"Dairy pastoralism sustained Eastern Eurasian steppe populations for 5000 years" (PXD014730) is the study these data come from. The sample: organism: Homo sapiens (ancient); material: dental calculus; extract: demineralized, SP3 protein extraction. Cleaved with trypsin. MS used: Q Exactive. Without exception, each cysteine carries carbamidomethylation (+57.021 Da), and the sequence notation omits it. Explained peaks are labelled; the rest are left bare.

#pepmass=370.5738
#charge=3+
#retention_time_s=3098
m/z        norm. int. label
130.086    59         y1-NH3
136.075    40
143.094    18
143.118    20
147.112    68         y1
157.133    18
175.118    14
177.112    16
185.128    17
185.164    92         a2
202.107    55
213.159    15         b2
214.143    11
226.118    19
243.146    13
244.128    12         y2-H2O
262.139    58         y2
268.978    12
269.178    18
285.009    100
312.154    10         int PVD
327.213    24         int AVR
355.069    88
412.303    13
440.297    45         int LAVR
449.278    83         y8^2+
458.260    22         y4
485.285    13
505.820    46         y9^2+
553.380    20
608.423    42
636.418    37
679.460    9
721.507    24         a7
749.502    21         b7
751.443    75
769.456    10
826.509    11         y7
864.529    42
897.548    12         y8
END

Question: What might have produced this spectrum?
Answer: VLAVRIPVDK, 99%

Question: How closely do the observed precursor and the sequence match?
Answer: Expected m/z 370.5729; deviation +2.5 ppm.

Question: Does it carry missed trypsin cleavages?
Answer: 1, located after R5.